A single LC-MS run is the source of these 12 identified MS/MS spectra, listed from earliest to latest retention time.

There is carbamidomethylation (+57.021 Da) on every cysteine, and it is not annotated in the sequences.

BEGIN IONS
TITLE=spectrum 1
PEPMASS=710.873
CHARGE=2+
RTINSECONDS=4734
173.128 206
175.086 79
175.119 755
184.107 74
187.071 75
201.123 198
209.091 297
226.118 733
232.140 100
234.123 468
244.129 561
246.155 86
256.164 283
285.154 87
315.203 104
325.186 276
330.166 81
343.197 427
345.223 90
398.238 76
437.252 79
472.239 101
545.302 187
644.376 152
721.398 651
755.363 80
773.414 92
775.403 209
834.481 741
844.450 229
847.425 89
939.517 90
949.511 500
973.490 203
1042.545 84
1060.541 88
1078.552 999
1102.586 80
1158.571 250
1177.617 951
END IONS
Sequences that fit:
- DKVEDIGNLYVR | secure
Annotated peaks:
175.119	y1
437.252	y3
721.398	y6
834.481	y7
949.511	y8
1078.552	y9
1177.617	y10
244.129	b2
343.197	b3
472.239	b4
1060.541	y9-H2O
226.118	b2-H2O
325.186	b3-H2O
315.203	a3
285.154	int IGN
398.238	int IGNL
Probably mixed in: NFGQEAEVAEIGR (2+), giving y2 232.140, y3 345.223, y5 545.302, y6 644.376, y7 773.414, y8 844.450, y9 973.490, y11 1158.571

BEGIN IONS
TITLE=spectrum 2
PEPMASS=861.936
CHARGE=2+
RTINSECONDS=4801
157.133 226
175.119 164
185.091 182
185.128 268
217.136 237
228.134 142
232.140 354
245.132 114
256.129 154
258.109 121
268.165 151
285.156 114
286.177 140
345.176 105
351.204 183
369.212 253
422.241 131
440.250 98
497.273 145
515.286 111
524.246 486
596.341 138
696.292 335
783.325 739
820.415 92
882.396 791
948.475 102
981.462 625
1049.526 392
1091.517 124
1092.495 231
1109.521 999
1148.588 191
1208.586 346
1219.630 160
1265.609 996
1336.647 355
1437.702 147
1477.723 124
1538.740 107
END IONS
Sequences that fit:
- ALTTAGVQVVSGDYEGR | secure
Annotated peaks:
175.119	y1
232.140	y2
524.246	y4
696.292	y6
783.325	y7
882.396	y8
981.462	y9
1109.521	y10
1208.586	y11
1265.609	y12
1336.647	y13
1437.702	y14
1538.740	y15
185.128	b2
286.177	b3
515.286	b6
1091.517	y10-H2O
1092.495	y10-NH3
268.165	b3-H2O
369.212	b4-H2O
440.250	b5-H2O
497.273	b6-H2O
596.341	b7-H2O
157.133	a2
228.134	int VQ
285.156	int GVQ
Probably mixed in: MLAGEAVTQETSGLSAR (2+), giving b2 245.132, y8 820.415, y9 948.475, y10 1049.526, y11 1148.588, y12 1219.630

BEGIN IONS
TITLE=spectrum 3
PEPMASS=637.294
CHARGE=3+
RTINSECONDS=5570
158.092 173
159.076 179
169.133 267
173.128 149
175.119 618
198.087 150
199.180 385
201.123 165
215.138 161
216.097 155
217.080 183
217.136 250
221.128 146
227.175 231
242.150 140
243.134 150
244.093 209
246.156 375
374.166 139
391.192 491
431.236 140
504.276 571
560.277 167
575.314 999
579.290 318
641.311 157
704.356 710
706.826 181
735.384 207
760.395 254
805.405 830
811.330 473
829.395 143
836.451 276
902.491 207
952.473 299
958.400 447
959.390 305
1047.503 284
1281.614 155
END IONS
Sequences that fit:
- NASHQDTGFFTEALSER | secure
Annotated peaks:
175.119	y1
391.192	y3
504.276	y4
575.314	y5
704.356	y6
805.405	y7
952.473	y8
811.330	b8
958.400	b9
374.166	y3-NH3
158.092	a2
159.076	int AS
173.128	int LS-CO
201.123	int LS
216.097	int QD-CO
217.080	int DT
244.093	int QD

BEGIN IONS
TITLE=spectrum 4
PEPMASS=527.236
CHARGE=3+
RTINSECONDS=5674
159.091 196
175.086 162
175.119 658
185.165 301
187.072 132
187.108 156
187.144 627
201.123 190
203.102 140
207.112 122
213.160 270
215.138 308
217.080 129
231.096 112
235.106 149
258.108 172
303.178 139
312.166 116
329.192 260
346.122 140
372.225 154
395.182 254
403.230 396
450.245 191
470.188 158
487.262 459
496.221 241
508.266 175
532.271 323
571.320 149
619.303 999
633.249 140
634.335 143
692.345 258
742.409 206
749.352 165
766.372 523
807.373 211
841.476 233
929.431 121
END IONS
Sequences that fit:
- TEDAAYYFSEVER | secure
Annotated peaks:
175.119	y1
403.230	y3
532.271	y4
619.303	y5
766.372	y6
929.431	y7
231.096	b2
346.122	b3
749.352	y6-NH3
470.188	b5-H2O
633.249	b6-H2O
203.102	a2
258.108	int DAA
Probably mixed in: WAHLPVEDFGTPGR (3+), giving y3 329.192, b3 395.182, y5 487.262, b4 508.266

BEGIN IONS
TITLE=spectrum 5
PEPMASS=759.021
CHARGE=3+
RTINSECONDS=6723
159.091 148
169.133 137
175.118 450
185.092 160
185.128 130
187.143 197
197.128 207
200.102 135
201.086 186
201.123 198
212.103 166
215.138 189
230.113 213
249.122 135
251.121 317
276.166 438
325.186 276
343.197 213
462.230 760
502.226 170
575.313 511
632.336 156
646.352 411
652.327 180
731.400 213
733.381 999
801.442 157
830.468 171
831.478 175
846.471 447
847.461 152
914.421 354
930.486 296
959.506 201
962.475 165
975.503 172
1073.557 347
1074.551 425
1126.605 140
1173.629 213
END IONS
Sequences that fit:
- MFTTFEAQASDAEISALGETR | probable
Annotated peaks:
175.118	y1
276.166	y2
462.230	y4
575.313	y5
646.352	y6
733.381	y7
846.471	y8
975.503	y9
251.121	a2
185.128	int AL
200.102	int AQ
201.086	int EA
201.123	int IS
249.122	int FT
Probably mixed in: AASLVNEVVTEINR (2+), giving b3 230.113, b4 343.197, y5 632.336, y6 731.400, y7 830.468, y8 959.506, y9 1073.557

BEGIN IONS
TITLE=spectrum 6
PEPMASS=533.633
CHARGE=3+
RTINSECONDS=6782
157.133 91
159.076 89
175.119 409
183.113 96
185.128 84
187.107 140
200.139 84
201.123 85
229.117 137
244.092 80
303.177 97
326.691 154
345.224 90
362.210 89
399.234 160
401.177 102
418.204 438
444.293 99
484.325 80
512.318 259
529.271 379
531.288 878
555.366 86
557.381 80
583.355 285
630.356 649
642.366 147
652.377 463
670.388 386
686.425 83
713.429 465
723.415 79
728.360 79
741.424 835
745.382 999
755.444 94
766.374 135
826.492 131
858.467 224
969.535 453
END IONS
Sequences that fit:
- RELLASALDVLNER | secure
Annotated peaks:
175.119	y1
418.204	y3
531.288	y4
630.356	y5
745.382	y6
858.467	y7
399.234	b3
512.318	b4
583.355	b5
670.388	b6
741.424	b7
969.535	b9
401.177	y3-NH3
728.360	y6-NH3
652.377	b6-H2O
326.691	b6-H2O^2
723.415	b7-H2O
362.210	b7-H2O^2
484.325	a4
713.429	a7
157.133	int LA-CO
159.076	int AS
185.128	int LA
201.123	int LD-CO
229.117	int LD
244.092	int NE

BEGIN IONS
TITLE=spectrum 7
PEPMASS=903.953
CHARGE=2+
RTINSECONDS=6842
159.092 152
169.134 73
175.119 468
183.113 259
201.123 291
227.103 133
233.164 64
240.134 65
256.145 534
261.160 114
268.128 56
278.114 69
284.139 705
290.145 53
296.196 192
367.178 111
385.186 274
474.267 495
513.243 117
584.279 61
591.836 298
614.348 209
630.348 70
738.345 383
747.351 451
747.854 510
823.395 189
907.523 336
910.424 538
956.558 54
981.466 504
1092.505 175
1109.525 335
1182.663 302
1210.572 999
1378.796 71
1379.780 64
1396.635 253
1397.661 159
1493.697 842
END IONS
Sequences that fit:
- VTIPWTQASSFDALDR | secure
Annotated peaks:
175.119	y1
290.145	y2
474.267	y4
823.395	y7
910.424	y8
981.466	y9
1109.525	y10
1210.572	y11
1396.635	y12
1493.697	y13
747.351	y13^2
201.123	b2
1092.505	y10-NH3
738.345	y13-H2O^2
183.113	b2-H2O
296.196	b3-H2O
256.145	int PW-CO
284.139	int PW
367.178	int PWT-H2O
385.186	int PWT
513.243	int PWTQ
584.279	int PWTQA
159.092	W immonium
747.854	y13^2 isotope

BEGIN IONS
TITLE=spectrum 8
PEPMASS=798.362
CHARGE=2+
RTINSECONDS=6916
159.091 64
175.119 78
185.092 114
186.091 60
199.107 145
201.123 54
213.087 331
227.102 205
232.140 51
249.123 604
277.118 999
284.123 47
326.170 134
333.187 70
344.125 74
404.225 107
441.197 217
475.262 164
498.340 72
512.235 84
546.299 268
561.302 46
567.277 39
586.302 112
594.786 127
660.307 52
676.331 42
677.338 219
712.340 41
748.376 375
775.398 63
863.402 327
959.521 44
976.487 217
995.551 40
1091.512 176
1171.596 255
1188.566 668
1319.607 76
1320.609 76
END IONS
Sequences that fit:
- FEMPDLDAMAAATGR | secure
Annotated peaks:
175.119	y1
232.140	y2
333.187	y3
404.225	y4
475.262	y5
546.299	y6
677.338	y7
748.376	y8
863.402	y9
976.487	y10
1091.512	y11
1188.566	y12
594.786	y12^2
1319.607	y13
660.307	y13^2
277.118	b2
249.123	a2
185.092	int PD-CO
213.087	int PD
326.170	int PDL
344.125	int MPD
441.197	int PDLD
512.235	int PDLDA
1320.609	y13 isotope

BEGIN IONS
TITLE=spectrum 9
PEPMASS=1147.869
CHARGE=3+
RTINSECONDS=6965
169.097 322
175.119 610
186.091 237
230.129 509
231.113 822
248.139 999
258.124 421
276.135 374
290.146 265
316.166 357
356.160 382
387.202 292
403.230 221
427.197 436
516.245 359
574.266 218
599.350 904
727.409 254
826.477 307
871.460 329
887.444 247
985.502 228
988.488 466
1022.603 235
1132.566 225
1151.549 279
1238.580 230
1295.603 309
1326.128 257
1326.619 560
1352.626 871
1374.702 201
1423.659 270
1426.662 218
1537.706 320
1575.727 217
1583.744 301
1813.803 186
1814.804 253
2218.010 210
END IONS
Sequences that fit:
- QFPAFAEPSLHGQAFFENAGGSYTCQPVIDR | secure
Annotated peaks:
175.119	y1
290.146	y2
403.230	y3
599.350	y5
727.409	y6
887.444	y7
988.488	y8
1151.549	y9
1238.580	y10
1295.603	y11
1352.626	y12
1423.659	y13
1537.706	y14
1813.803	y16
1326.128	y24^2
1583.744	y29^2
276.135	b2
258.124	b2-H2O
356.160	b3-NH3
427.197	b4-NH3
574.266	b5-NH3
248.139	a2
169.097	int PA
316.166	int FPA
387.202	int PAFA
516.245	int PAFAE
1326.619	y24^2 isotope
1814.804	y16 isotope

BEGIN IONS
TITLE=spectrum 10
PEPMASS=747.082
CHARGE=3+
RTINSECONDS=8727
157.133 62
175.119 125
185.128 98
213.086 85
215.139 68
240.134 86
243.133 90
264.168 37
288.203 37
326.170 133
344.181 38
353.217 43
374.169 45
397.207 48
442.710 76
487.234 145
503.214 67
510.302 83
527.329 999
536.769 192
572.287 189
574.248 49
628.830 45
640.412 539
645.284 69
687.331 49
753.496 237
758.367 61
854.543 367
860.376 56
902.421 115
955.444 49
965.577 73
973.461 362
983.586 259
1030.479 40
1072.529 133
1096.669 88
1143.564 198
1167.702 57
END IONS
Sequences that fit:
- LPFEEAASGAVALETLLPAALR | secure
Annotated peaks:
175.119	y1
288.203	y2
527.329	y5
264.168	y5^2
640.412	y6
753.496	y7
854.543	y8
983.586	y9
1096.669	y10
1167.702	y11
687.331	b6
758.367	b7
902.421	b9
973.461	b10
1072.529	b11
1143.564	b12
510.302	y5-NH3
965.577	y9-H2O
955.444	b10-H2O
157.133	int AL-CO
185.128	int AL
215.139	int TL
240.134	int PAA
243.133	int LE
326.170	int LET-H2O
344.181	int LET
353.217	int LPAA
374.169	int PFE
503.214	int PFEE
574.248	int PFEEA
645.284	int PFEEAA

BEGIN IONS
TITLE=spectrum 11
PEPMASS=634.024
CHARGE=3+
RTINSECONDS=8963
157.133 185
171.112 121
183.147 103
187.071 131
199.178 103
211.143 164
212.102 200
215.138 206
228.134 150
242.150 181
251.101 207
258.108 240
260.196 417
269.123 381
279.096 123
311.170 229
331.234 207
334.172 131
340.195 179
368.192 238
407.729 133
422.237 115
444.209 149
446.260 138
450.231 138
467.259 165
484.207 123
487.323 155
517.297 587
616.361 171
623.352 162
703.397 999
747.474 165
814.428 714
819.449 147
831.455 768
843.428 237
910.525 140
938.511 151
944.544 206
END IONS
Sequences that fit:
- GPNVVGVYGLLQSVADALK | secure
Annotated peaks:
260.196	y2
331.234	y3
446.260	y4
517.297	y5
616.361	y6
703.397	y7
831.455	y8
944.544	y9
269.123	b3
368.192	b4
467.259	b5
623.352	b7
843.428	b9
814.428	y8-NH3
450.231	b5-NH3
938.511	b10-H2O
340.195	a4
171.112	int GL
187.071	int AD
212.102	int PN
242.150	int LQ
258.108	int ADA
311.170	int PNV

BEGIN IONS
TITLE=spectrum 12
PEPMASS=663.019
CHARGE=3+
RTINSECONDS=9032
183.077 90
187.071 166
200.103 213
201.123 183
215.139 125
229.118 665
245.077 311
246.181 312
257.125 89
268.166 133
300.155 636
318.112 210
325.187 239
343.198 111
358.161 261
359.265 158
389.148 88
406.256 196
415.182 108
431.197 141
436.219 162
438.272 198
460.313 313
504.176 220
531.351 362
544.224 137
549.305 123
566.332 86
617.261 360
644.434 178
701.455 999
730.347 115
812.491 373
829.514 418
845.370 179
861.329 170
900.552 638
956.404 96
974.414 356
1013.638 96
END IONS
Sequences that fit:
- IDAMGEIDEIAQGLATIVK | secure
Annotated peaks:
246.181	y2
359.265	y3
460.313	y4
531.351	y5
644.434	y6
701.455	y7
829.514	y8
900.552	y9
1013.638	y10
229.118	b2
300.155	b3
431.197	b4
617.261	b6
730.347	b7
845.370	b8
974.414	b9
812.491	y8-NH3
406.256	y8-H2O^2
956.404	b9-H2O
201.123	a2
187.071	int DA
200.103	int AQ
215.139	int TI
245.077	int DE
257.125	int AQG
318.112	int DAM
343.198	int GLAT
358.161	int EID
389.148	int AMGE
415.182	int GEID

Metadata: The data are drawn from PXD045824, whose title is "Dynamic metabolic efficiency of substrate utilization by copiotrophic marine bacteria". The study covers Alteromonas macleodii and Ruegeria pomeroyi DSS-3. Sample details: strain: DSS-3; material: cells; medium: acetate. Digested with trypsin. Instrument | Orbitrap Fusion.